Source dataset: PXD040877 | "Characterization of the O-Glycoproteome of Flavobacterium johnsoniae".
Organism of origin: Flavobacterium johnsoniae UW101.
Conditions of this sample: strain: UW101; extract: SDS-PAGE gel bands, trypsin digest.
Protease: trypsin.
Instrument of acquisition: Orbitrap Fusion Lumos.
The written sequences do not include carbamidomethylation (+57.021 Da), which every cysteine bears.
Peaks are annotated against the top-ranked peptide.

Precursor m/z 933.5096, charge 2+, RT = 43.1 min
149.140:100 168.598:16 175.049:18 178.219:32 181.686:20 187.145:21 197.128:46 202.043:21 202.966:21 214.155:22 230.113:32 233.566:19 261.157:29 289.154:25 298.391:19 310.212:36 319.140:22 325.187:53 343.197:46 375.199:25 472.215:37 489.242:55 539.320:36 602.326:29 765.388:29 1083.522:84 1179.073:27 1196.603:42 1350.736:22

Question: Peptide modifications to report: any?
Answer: No, nothing to report.

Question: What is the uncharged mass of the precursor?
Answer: 1865.005 Da, where the mass equals 2 times (m/z − 1.00728).

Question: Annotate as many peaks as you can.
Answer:
* 261.157 = y2 +NK
* 375.199 = y3 +N
* 489.242 = y4 +N
* 602.326 = y5 +I
* 765.388 = y6 +Y
* 1083.522 = y9 +GNF
* 1196.603 = y10 +I
* 343.197 = b3 +LTQ
* 472.215 = y4-NH3
* 197.128 = b2-H2O
* 325.187 = b3-H2O
* 539.320 = b5-H2O
* 187.145 = a2
* 230.113 = int(TQ)
* 319.140 = int(GNF)

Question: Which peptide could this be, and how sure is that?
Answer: LTQLTLIGNFYINNNK
Est. probability: 0.99

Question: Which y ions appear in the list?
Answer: y2, y3, y4, y5, y6, y9 and y10.

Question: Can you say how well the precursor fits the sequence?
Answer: Since the calculated m/z is 933.5096, the error works out to 0.0 ppm.

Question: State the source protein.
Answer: Two component regulator three Y domain protein (Fjoh_0602, A5FMD2), residues 480 to 495.